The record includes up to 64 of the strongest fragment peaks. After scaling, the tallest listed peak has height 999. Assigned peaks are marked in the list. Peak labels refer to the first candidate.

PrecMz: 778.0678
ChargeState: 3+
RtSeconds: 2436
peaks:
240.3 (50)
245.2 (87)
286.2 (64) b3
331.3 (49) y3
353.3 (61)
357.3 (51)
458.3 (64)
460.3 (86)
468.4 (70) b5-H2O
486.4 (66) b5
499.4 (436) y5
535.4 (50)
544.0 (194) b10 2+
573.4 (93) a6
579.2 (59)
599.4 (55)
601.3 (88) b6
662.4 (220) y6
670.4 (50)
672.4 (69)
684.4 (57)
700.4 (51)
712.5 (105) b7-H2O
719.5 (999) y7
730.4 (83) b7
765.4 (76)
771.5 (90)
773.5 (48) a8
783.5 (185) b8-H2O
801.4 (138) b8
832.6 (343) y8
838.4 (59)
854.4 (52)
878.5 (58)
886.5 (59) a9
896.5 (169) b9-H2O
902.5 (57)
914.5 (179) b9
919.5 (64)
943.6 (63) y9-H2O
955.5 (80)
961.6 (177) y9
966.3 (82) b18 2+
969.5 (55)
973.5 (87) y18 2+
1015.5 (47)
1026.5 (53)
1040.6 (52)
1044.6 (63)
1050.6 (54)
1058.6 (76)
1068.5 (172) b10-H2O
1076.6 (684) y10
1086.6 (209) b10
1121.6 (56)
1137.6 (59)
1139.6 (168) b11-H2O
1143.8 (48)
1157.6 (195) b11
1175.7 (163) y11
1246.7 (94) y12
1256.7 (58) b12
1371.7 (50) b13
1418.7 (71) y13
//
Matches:
* LATTVDEALD[+57.0215]AVDEIGYPAAIK | 0.90
Modified residues: carbamidomethylation on D10
Elemental formula: C103H166N24O37
Share of listed intensity explained: 76%
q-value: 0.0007
Stretches of unproven order: L1-T3, A20-K22

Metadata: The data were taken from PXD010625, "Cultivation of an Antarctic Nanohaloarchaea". Recorded for this sample: run type: fraction series; organism: Candidatus Nanohaloarchaeum antarcticus with Halorubrum lacusprofundi (enrichment co-culture); material: cells (whole cell protein extract); extract: SDS-PAGE gel slice, in-gel trypsin digest; fraction: gel slice 52-95 kDa. Proteins were digested with trypsin. Instrument | Orbitrap Fusion Lumos. Expect fragment mass errors of up to 0.5 m/z.